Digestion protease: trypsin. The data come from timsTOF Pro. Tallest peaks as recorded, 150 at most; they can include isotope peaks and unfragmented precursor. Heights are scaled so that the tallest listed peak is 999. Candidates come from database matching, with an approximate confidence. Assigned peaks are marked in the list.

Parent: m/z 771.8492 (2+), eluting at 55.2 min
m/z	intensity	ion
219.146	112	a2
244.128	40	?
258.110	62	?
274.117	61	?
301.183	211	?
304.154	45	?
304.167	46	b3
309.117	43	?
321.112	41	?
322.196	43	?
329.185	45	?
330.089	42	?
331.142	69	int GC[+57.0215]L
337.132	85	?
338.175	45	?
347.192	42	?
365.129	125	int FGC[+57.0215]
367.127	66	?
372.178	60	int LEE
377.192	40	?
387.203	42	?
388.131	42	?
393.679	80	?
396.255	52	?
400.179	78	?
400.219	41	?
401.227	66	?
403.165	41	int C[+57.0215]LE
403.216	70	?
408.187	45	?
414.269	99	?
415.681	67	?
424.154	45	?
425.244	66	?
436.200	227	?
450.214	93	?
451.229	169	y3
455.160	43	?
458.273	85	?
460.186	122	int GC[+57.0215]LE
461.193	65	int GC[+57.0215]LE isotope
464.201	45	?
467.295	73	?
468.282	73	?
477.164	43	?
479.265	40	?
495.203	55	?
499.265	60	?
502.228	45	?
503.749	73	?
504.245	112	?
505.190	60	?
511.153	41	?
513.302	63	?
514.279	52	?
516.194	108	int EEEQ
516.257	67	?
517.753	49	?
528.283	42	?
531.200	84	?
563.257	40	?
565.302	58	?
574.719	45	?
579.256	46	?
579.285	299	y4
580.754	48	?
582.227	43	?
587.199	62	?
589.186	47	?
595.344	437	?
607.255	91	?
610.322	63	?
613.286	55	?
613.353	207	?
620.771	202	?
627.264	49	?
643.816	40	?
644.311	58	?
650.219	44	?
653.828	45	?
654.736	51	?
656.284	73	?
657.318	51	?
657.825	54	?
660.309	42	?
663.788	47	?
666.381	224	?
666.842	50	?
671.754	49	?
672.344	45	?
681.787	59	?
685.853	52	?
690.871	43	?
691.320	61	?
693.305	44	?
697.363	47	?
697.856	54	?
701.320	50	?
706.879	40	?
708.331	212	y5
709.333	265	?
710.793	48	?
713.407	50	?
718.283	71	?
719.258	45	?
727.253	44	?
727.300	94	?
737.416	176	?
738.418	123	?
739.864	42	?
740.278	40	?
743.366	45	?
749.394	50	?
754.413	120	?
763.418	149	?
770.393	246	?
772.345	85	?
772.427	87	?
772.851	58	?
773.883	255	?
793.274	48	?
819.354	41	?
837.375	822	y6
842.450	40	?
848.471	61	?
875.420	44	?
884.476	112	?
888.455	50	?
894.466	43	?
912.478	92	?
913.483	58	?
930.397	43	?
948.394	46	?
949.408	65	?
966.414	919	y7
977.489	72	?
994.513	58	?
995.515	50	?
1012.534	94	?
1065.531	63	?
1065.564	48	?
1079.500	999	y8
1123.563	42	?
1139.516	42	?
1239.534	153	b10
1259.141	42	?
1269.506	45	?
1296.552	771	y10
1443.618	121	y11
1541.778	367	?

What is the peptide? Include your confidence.
VFGC[+57.0215]LEEEQFER (very strong)

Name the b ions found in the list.
b3 and b10.

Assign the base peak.
It is y8 at m/z 1079.500: the last 8 residues (LEEEQFER), charge 1+.